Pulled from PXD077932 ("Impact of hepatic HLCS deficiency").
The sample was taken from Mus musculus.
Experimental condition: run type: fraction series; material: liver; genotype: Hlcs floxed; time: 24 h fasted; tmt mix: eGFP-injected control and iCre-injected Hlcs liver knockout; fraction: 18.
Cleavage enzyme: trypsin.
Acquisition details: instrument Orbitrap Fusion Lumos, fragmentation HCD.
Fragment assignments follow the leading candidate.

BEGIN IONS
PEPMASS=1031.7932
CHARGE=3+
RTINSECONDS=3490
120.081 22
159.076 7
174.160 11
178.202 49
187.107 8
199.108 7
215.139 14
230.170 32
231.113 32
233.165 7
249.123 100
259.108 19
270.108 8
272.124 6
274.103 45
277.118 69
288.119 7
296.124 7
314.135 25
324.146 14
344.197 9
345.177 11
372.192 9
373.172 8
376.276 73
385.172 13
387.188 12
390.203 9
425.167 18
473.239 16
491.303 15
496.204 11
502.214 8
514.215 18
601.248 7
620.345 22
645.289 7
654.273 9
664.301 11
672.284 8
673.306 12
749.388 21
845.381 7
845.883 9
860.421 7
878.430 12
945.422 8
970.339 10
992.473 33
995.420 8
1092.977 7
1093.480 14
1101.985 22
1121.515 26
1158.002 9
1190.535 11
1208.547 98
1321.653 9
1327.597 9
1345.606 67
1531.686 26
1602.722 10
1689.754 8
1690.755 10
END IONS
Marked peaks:
376.28 → y1
491.30 → y2
620.35 → y3
749.39 → y4
878.43 → y5
992.47 → y6
1121.52 → y7
1208.55 → y8
1345.61 → y9
673.31 → y9++
1531.69 → y10
1602.72 → y11
1689.75 → y12
845.38 → y12++
945.42 → y14++
1101.99 → y17++
277.12 → b2
390.20 → b3
860.42 → y5-H2O
1190.54 → y8-H2O
1327.60 → y9-H2O
664.30 → y9-H2O++
1092.98 → y17-H2O++
1093.48 → y17-NH3++
1158.00 → y18-NH3++
259.11 → b2-H2O
372.19 → b3-H2O
473.24 → b4-H2O
645.29 → b6-H2O
249.12 → a2
159.08 → internal TG
199.11 → internal PT
215.14 → internal IT
270.11 → internal TDA-H2O
272.12 → internal GDV
274.10 → internal TGD
288.12 → internal TDA
296.12 → internal PTD-H2O
314.14 → internal PTD
324.15 → internal WH
373.17 → internal TGDV
385.17 → internal PTDA
387.19 → internal ITGD
514.22 → internal PTDAE
601.25 → internal PTDAES
120.08 → imm F
230.17 → intact tag
845.88 → y12++ iso1
1690.76 → y12 iso1
Ranked matches:
  EFITGDVEPTDAESAWHSENEEEDK[TMT6plex] 0.99
Formula: C129[13C]4H194N31[15N]O53; Theoretical neutral mass: 3092.3574 Da; Cleavages seen: 16 of 24; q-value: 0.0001; Species: Mus musculus